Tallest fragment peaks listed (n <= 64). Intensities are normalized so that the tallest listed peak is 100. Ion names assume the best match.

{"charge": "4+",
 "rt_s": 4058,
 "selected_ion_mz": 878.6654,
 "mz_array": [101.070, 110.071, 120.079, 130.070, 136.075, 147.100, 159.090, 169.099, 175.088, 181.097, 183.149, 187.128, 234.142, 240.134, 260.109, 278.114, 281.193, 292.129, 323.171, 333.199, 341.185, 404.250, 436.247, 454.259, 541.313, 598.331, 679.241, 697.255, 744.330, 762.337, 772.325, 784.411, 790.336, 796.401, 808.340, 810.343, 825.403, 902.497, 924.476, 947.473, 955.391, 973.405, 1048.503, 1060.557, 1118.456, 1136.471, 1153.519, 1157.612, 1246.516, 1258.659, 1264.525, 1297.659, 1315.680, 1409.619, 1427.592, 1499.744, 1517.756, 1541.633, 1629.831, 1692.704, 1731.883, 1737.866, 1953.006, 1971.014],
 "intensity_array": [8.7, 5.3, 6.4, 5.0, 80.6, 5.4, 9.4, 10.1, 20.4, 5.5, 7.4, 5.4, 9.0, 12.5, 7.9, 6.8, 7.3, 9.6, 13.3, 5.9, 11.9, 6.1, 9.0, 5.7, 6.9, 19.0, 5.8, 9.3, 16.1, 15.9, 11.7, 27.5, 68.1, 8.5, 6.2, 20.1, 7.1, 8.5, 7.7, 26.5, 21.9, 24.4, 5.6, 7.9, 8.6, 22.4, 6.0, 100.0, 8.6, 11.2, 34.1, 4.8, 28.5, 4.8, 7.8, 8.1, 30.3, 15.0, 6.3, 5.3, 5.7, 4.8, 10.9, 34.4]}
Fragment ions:
234.142: y2
404.250: y4
541.313: y5
598.331: y6
784.411: y7
947.473: y8
1060.557: y9
1157.612: y10
1258.659: y11
1315.680: y12
1517.756: y13
1731.883: y15
1971.014: y18
697.255: b5
810.343: b6
973.405: b7
1136.471: b8
1264.525: b9
1427.592: b10
1541.633: b11
1297.659: y12-H2O
1499.744: y13-H2O
1953.006: y18-H2O
679.241: b5-H2O
955.391: b7-H2O
1118.456: b8-H2O
1246.516: b9-H2O
1692.704: b13-NH3
169.099: internal-PA
240.134: internal-PAA
278.114: internal-YN
292.129: internal-YQ
341.185: internal-PAAT
101.070: imm(Q)
110.071: imm(H)
136.075: imm(Y)
159.090: imm(W)
Leading candidate: EEDWHLYYQYNPAATIW(ox)GTPLYWGHAVSK, probability 90%
Chemical formula: C167H223N39O46
Backbone bonds with an ion: 19 of 28
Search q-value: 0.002
Neutral mass: 3510.632 Da

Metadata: Protease: trypsin.